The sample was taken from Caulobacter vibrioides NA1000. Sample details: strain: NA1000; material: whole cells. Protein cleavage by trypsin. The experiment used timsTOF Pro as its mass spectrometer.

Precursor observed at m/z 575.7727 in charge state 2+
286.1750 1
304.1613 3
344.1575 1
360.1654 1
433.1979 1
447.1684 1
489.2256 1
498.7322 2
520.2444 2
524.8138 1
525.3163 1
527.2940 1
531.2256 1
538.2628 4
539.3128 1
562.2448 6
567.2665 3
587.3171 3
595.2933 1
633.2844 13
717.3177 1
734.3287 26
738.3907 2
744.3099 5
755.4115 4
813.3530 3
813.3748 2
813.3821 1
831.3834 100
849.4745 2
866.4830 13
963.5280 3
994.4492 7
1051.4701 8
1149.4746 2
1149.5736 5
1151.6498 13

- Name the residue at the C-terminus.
  Arginine, written R.

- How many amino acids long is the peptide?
  Its length is 10 residues.

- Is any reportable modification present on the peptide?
  Nope.

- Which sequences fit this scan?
  VGYPTAEEER (99%)

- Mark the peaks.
  y2+ (304.1613); y3+ (433.1979); y4+ (562.2448); precursor-NH3++ (567.2665); y5+ (633.2844); y6+ (734.3287); y7-H2O+ (813.3748); y7+ (831.3834); y8+ (994.4492); y9+ (1051.4701)

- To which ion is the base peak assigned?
  m/z 831.3834 represents y7+, namely the last 7 residues (PTAEEER), charge 1+.

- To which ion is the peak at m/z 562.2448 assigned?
  You are looking at y4+ at m/z 562.2448, which corresponds to the last 4 residues (EEER), charge 1+.

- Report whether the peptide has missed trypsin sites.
  No site was missed.